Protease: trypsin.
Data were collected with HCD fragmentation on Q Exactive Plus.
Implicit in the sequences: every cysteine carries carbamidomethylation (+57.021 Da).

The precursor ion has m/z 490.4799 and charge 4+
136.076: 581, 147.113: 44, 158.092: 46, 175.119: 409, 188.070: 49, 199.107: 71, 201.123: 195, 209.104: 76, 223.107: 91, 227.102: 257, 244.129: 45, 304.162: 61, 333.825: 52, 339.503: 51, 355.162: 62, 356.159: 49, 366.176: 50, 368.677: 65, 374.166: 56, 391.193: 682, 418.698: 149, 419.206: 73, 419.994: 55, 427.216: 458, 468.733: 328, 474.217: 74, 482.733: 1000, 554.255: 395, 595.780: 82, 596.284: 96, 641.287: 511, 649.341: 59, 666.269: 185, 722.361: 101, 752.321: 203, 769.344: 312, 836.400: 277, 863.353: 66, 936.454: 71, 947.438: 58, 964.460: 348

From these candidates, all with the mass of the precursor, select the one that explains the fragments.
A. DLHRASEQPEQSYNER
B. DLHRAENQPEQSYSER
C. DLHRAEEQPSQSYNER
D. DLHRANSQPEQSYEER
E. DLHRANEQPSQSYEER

The answer is B, DLHRAENQPEQSYSER. b and y ions that find a matching peak: 3 for A, 12 for B, 4 for C, 3 for D and 7 for E.

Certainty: confident, 99%
Fragment assignments: y1 = 175.119; y2 = 304.162; y3 = 391.193; y4 = 554.255; y5 = 641.287; y6 = 769.344; b3 = 366.176; b6 = 722.361; b7 = 836.400; b8 = 964.460; b8^2 = 482.733; b10^2 = 595.780; y1-NH3 = 158.092; y3-NH3 = 374.166; y6-NH3 = 752.321; b8-NH3 = 947.438; b8-NH3^2 = 474.217; a2 = 201.123; internal PE-CO = 199.107; internal PE = 227.102; internal QPE = 355.162; immonium Y = 136.076; b10^2 13C = 596.284